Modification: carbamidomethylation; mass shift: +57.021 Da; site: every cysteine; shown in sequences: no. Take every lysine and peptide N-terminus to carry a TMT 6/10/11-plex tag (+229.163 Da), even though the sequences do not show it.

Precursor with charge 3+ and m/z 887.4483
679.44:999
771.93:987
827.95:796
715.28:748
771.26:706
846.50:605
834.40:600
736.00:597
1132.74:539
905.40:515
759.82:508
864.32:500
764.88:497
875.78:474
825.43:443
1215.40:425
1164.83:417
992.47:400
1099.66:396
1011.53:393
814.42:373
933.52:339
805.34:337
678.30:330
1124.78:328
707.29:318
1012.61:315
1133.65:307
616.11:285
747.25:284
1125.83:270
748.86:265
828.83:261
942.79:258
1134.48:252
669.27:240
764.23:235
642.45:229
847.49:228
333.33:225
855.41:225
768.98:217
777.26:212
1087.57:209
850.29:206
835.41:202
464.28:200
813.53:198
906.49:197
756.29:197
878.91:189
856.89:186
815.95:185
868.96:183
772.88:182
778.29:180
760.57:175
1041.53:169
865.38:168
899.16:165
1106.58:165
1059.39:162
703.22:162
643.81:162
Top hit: ATTLMVSGSGDSSIIFWDVMTGR
Match probability: 99%
Calculated monoisotopic mass: 2659.3189 Da | Precursor error: +1.6 ppm | Backbone bonds with an ion: 9 of 22 | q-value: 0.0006 | Organism: Paratrimastix pyriformis
Labelled peaks: 333.33 is y3; 464.28 is y4; 678.30 is y6; 1011.53 is y8; 764.23 is y13++; 846.50 is b6; 933.52 is b7; 768.98 is b14++; 825.43 is b15++; 992.47 is b17++; 1164.83 is b20++; 1215.40 is b21++; 855.41 is y16-H2O++; 864.32 is y7 or y16++; 1106.58 is y9-H2O or a10; 847.49 is b6 isotope; 1012.61 is y8 isotope

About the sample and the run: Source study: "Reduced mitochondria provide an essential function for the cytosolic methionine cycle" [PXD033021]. Biological source: Paratrimastix pyriformis. Conditions of this sample: material: cells; tmt channels: differential centrifugation subcellular fractions (LOPIT). Cleavage enzyme: trypsin. The spectra come from Orbitrap Fusion, and fragmentation was by CID. Low-resolution MS/MS; allow 0.5 m/z on fragment masses.